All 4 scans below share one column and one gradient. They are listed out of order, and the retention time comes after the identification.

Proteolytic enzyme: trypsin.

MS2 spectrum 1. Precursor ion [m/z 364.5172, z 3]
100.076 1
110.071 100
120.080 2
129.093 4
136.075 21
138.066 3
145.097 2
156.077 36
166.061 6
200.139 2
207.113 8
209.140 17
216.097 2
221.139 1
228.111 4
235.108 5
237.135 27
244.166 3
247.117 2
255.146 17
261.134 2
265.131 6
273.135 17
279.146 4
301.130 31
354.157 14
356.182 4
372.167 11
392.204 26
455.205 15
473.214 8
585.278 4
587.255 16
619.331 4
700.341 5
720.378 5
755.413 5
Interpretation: HYATNIHVH (near certain)
Peak labels: imm(H) = 110.071; imm(Y) = 136.075; y1-H2O = 138.066; y1 = 156.077; internal-YA-CO = 207.113; internal-TN = 216.097; internal-YA = 235.108; y2-H2O = 237.135; y2 = 255.146; a2 = 273.135; b2 = 301.130; b3-H2O = 354.157; b3 = 372.167; y3 = 392.204; b4-H2O = 455.205; b4 = 473.214; b5 = 587.255; y5 = 619.331; b6 = 700.341; y6 = 720.378
Elution time: 5.3 minutes

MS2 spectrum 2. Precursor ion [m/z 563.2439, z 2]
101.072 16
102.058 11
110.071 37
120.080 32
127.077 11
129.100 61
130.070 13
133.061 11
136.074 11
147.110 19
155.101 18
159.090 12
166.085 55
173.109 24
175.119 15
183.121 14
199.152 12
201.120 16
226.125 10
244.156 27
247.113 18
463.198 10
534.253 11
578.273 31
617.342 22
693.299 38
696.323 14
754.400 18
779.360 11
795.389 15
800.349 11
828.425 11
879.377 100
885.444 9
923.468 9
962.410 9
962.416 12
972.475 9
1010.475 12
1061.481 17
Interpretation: VM[Oxidation]WDMQSGR (near certain)
Peak labels: imm(Q) = 101.072; imm(W) = 159.090; y1 = 175.119; b2 = 247.113; y5 = 578.273; y6 = 693.299; y7 = 879.377; y8-CH4SO = 962.416
Elution time: 15.0 minutes

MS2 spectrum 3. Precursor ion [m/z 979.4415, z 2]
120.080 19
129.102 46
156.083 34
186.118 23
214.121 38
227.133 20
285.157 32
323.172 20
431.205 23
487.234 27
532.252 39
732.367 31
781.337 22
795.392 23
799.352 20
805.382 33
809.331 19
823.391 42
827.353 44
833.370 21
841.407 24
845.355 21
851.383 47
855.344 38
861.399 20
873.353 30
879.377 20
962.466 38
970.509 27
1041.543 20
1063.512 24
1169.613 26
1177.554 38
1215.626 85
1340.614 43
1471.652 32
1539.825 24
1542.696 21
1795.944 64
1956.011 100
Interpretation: GGVAMAMYNTTESITGFAH (near certain)
Peak labels: imm(F) = 120.080; b3 = 214.121; b4 = 285.157; y4 = 431.205; b6 = 487.234; y5 = 532.252; y7 = 732.367; b8 = 781.337; y8 = 861.399; y9 = 962.466; y10 = 1063.512; y11 = 1177.554; y12 = 1340.614; y13 = 1471.652; y14 = 1542.696
Elution time: 54.8 minutes

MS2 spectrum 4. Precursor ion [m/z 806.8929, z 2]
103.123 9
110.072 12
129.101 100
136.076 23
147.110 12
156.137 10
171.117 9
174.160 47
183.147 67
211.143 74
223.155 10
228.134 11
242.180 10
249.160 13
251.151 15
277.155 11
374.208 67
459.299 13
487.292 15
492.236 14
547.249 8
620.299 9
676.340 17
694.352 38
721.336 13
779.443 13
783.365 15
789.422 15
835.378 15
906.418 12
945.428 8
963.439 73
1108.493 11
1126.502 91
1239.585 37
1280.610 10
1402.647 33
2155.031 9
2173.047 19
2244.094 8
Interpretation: PLYLYGANTQSEEK (near certain)
Peak labels: y1-H2O = 129.101; imm(Y) = 136.076; a2 = 183.147; b2 = 211.143; internal-LY-CO = 249.160; internal-LY = 277.155; b3 = 374.208; a4 = 459.299; b4 = 487.292; y4 = 492.236; y6 = 721.336; y7 = 835.378; y8 = 906.418; y9-H2O = 945.428; y9 = 963.439; y10-H2O = 1108.493; y10 = 1126.502; y11 = 1239.585; y12 = 1402.647
Elution time: 23.2 minutes